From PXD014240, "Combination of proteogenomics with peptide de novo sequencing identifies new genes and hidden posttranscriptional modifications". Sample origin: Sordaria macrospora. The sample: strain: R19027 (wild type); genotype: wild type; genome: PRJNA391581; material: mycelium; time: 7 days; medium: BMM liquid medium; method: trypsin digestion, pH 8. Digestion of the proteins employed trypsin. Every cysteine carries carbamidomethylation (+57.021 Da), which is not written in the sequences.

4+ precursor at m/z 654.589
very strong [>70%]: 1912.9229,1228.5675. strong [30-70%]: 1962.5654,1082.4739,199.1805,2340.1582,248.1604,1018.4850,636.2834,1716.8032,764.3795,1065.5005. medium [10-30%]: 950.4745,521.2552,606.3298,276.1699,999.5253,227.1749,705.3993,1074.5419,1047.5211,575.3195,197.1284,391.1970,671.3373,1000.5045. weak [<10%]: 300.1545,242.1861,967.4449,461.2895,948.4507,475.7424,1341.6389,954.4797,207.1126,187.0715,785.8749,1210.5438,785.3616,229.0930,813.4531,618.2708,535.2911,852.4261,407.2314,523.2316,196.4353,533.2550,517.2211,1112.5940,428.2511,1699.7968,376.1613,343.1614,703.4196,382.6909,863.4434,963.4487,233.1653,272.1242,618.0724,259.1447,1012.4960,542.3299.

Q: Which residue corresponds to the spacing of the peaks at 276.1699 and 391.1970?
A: The residue matching the gap of 115.0271 is aspartate (D), residue mass 115.0269.

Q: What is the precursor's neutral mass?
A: Using (m/z − 1.00728) × 4, the mass is 2614.327 Da.

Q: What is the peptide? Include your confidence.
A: FKDALKPVFNNLYDSVKDGSETK, probability 99%

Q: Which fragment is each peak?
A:
y2	248.16
y5	521.26
y6	636.28
y7	764.38
y7(2+)	382.69
y8	863.44
y9	950.47
y9(2+)	475.74
y10	1065.50
y10(2+)	533.26
y11	1228.57
y12	1341.64
y12(2+)	671.34
y14(2+)	785.36
y15	1716.80
y17	1912.92
y21	2340.16
b2	276.17
b3	391.20
b5	575.32
b6	703.42
y6-18	618.27
y11-18	1210.54
y15-17	1699.80
y17-17(2+)	948.45
y18-17(2+)	1012.50
b2-17	259.14
int DA	187.07
int PV	197.13
int NN	229.09
int LK	242.19
int DAL	300.15
int FNN	376.16
int KDAL	428.25